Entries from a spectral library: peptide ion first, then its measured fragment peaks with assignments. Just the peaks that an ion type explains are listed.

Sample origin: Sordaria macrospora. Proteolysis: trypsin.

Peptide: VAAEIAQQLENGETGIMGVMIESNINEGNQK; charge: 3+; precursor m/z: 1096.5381
242.151 7 b3
245.132 5 internal IM
258.144 7 y2-NH3
272.124 8 internal AAE
275.170 4 y2
288.138 9 y5²⁺
353.182 4 b4-H2O
371.192 24 b4
385.208 11 internal AAEI
389.214 11 y3
442.230 8 internal EIAQ
446.236 45 y4
484.277 23 b5
555.314 15 b6
557.268 5 y5-H2O
558.256 5 y5-NH3
575.279 22 y5
672.299 15 y6-NH3
683.376 21 b7
689.322 79 y6
802.395 26 y7
811.436 24 b8
916.445 42 y8
924.515 23 b9
986.450 9 y9-NH3
1003.480 87 y9
1053.543 10 b10
1114.512 9 y10-H2O
1115.487 13 y10-NH3
1132.522 100 y10
1167.579 5 b11
1224.622 4 b12
1228.587 5 y11-NH3
1245.602 62 y11
1353.639 5 b13
1359.610 13 y12-NH3
1376.640 72 y12
1475.701 9 y13
1476.692 14 y13+i
1493.716 30 b15-H2O
1494.696 13 b15-NH3
1511.723 7 b15
1512.715 11 b15+i
1515.710 4 y14-NH3
1532.729 32 y14
1607.794 4 b16-NH3
1663.761 7 y15
1664.773 11 y15+i
How sure: confident, 99%

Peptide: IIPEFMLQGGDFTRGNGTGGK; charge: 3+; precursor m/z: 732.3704
199.108 53 internal PE-CO
199.180 84 a2
204.134 4 y2
227.103 100 internal PE
227.174 15 b2
242.149 2 internal LQ
249.123 2 internal FT
251.122 8 internal FM-CO
261.155 13 y3
277.116 3 internal EF
279.115 13 internal FM
373.189 3 internal MLQ
374.170 69 internal PEF
408.159 3 internal EFM
419.223 3 y5
505.211 25 internal PEFM
590.294 21 y7
612.287 5 y13²⁺
618.295 16 internal PEFML
676.319 5 y14²⁺
847.429 3 y9
927.926 4 y18-NH3²⁺
936.420 4 y18²⁺
976.448 5 y19-NH3²⁺
994.500 16 y10
1109.548 3 y11
1166.551 8 y12
1223.569 70 y13
1334.600 25 y14-NH3
1351.651 16 y14
1464.704 21 y15
1595.765 25 y16
1742.833 46 y17
1968.916 56 y19
How sure: confident, 99%

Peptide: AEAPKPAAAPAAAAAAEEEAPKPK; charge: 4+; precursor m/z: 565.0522
169.098 46 internal AP
173.092 44 a2
201.088 69 b2
214.119 22 internal AAA
226.155 94 y2-H2O
240.134 65 b5-H2O²⁺
241.083 7 internal EE-H2O
244.166 55 y2
259.094 7 internal EE
272.125 17 b3
285.156 16 internal AAAA
297.192 17 internal APK
311.172 54 internal PAAA
323.210 7 internal PKP
368.231 8 internal KPAA
382.209 32 internal PAAAA
394.248 7 internal APKP
408.227 5 internal PAAAP
453.246 41 internal PAAAAA
465.283 39 internal PKPAA
469.314 58 y4
536.320 100 internal PKPAAA
540.351 36 y5
669.394 35 y6
736.398 41 b8
798.438 49 y7
807.437 70 b9
909.473 9 y8-H2O
927.479 41 y8
998.518 55 y9
1069.552 50 y10
1140.592 35 y11
1211.620 11 y12
1282.669 16 y13
1450.760 22 y15
How sure: confident, 99%